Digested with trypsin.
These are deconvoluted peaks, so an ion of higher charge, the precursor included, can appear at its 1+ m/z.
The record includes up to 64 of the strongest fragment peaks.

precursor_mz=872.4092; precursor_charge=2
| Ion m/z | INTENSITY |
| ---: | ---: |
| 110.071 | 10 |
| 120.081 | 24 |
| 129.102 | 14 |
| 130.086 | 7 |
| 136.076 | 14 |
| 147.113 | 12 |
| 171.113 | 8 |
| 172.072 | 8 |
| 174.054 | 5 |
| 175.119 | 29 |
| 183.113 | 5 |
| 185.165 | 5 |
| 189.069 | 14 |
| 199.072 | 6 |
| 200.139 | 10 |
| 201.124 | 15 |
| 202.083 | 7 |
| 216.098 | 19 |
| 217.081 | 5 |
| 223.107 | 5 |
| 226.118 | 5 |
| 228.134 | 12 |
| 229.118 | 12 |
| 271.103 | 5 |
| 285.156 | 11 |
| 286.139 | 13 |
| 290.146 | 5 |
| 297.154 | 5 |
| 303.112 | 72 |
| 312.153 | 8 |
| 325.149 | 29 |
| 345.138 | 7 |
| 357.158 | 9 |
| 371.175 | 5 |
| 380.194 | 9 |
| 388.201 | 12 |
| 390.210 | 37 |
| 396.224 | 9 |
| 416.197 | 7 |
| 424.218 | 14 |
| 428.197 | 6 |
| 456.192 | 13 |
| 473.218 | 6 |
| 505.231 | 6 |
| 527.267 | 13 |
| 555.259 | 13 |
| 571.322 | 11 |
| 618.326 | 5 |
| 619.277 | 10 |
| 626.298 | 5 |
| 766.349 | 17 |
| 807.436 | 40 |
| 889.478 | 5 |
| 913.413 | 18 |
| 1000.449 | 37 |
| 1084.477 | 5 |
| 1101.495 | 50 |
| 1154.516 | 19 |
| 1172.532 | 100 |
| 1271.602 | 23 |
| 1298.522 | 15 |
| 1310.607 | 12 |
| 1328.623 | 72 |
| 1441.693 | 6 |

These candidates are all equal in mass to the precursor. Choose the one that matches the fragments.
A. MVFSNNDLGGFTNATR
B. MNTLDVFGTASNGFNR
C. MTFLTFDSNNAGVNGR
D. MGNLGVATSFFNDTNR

D, namely MGNLGVATSFFNDTNR.

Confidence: very high
Explained peaks:
120.081 imm. F
171.113 internal LG
172.072 internal GN
175.119 y1
189.069 b2
199.072 internal DT-H2O
200.139 internal NL-CO
216.098 internal TN
217.081 internal DT
228.134 internal NL
285.156 internal GNL
303.112 b3
388.201 a4
390.210 y3
416.197 b4
456.192 b5-NH3
473.218 b5
505.231 y4
555.259 b6-NH3
619.277 y5
626.298 b7-NH3
766.349 y6
913.413 y7
1000.449 y8
1084.477 y9-NH3
1101.495 y9
1154.516 y10-H2O
1172.532 y10
1271.602 y11
1310.607 y12-H2O
1328.623 y12